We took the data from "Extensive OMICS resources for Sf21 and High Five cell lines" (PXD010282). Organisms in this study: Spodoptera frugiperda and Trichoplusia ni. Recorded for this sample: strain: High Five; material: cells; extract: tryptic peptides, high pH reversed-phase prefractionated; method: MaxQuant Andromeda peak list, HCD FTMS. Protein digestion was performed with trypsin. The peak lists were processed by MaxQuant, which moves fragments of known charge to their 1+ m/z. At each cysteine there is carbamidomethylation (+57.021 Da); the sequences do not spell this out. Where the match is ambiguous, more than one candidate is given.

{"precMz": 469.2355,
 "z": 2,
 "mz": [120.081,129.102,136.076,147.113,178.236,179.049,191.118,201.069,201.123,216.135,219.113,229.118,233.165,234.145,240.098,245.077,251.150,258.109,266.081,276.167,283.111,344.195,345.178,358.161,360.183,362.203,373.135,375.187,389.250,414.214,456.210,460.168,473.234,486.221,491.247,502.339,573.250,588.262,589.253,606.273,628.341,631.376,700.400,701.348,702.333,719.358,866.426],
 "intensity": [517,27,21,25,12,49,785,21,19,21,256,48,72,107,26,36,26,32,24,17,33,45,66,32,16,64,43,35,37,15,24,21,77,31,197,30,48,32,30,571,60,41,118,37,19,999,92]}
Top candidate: AFLDEQSK
Confidence: secure
PTMs: none; Chemical formula: C41H64N10O15; Source protein: Uncharacterized protein LOC113503217 isoform X1 (LOC113503217, A0A7E5WJJ8); Location: 272-279; Organism: Trichoplusia ni; Precursor neutral mass: 936.456 Da; Order not fixed by the main ion series: none
Peak assignments: 147.113 = y1, 234.145 = y2, 362.203 = y3, 491.247 = y4, 606.273 = y5, 719.358 = y6, 360.183 = y6++, 866.426 = y7, 219.113 = b2, 129.102 = y1-H2O, 216.135 = y2-H2O, 344.195 = y3-H2O, 345.178 = y3-NH3, 473.234 = y4-H2O, 588.262 = y5-H2O, 589.253 = y5-NH3, 701.348 = y6-H2O, 702.333 = y6-NH3, 191.118 = a2, 201.123 = LD-CO internal, 229.118 = LD internal, 240.098 = EQ-H2O internal, 245.077 = DE internal, 258.109 = EQ internal, 358.161 = LDE internal, 373.135 = DEQ internal, 460.168 = DEQS internal, 486.221 = LDEQ internal, 120.081 = imm F